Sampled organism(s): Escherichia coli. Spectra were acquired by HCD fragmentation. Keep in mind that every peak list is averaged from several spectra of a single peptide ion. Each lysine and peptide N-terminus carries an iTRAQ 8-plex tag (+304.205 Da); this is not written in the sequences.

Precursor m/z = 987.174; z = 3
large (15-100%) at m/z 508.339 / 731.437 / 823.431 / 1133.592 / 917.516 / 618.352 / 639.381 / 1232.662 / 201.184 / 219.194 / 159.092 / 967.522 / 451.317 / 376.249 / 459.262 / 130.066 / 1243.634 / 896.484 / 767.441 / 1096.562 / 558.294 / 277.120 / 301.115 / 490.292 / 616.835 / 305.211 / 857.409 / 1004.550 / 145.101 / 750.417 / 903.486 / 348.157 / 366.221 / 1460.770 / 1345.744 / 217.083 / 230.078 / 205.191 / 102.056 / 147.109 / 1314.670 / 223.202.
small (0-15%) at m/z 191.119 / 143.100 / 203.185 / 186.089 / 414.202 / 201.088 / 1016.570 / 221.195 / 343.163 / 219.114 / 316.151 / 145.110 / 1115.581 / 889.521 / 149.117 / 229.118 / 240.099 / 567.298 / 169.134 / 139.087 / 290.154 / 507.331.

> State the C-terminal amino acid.
K (lysine).

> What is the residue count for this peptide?
Residues: 21.

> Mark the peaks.
451.317 = y1 +K, 508.339 = y2 +G, 639.381 = y3 +M, 767.441 = y4 +Q, 896.484 = y5 +E, 967.522 = y6 +A, 1096.562 = y7 +E, 1243.634 = y8 +F, 1314.670 = y9 +A, 376.249 = b1 +A, 490.292 = b2 +N, 618.352 = b3 +Q, 731.437 = b4 +L, 917.516 = b5 +W, 1004.550 = b6 +S, 1133.592 = b7 +E, 1232.662 = b8 +V, 1345.744 = b9 +L, 1460.770 = b10 +D, 750.417 = y4-17, 1115.581 = b7-18, 889.521 = a5, 186.089 = NA internal, 191.119 = AF-28 internal, 201.088 = EA internal, 217.083 = SE internal, 219.114 = AF internal, 229.118 = EV internal, 230.078 = DN internal, 277.120 = FE internal, 290.154 = AAF internal, 301.115 = DNA internal, 316.151 = SEV internal, 343.163 = LDN internal, 348.157 = AFE internal, 414.202 = LDNA internal, 102.056 = imm(E), 159.092 = imm(W), 305.211 = whole tag

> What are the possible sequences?
ANQLWSEVLDNAAFEAEQMGK (prob. 0.99)

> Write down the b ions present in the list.
b1, b2, b3, b4, b5, b6, b7, b8, b9 and b10.

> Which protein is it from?
Sensor histidine kinase CpxA (cpxA, P0AE82), residues 310 to 330.

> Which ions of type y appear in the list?
y1, y2, y3, y4, y5, y6, y7, y8 and y9.